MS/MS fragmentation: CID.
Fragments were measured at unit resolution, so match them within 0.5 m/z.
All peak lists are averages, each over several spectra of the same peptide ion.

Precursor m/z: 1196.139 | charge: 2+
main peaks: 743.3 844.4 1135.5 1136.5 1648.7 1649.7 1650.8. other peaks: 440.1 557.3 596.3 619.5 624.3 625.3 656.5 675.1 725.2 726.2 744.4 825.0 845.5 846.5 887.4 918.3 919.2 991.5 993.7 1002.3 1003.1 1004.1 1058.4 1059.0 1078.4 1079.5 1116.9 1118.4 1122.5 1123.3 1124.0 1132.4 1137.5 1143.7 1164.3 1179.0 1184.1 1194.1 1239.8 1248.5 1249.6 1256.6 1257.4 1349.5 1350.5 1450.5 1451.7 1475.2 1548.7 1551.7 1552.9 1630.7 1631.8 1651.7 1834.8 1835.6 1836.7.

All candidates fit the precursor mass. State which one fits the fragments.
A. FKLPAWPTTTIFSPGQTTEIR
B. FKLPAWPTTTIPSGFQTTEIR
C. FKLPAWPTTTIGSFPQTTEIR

Answer: C
In terms of matched b and y ions, the counts are 21 for A, 21 for B and 24 for C.

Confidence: high, 99%
Ions assigned:
b5	557.3
b6-H2O	725.2
b6	743.3
b6 M+1	744.4
y15 2+	825.0
y7	844.4
y7 M+1	845.5
y8	991.5
y18 2+	1002.3
y19 2+	1059.0
y9	1078.4
y9 M+1	1079.5
y10-NH3	1118.4
y20 2+	1122.5
y10	1135.5
y10 M+1	1136.5
y11	1248.5
y11 M+1	1249.6
b11	1256.6
y12	1349.5
y12 M+1	1350.5
y13	1450.5
y13 M+1	1451.7
y14	1551.7
y15-H2O	1630.7
y15	1648.7
y15 M+1	1649.7
y16	1834.8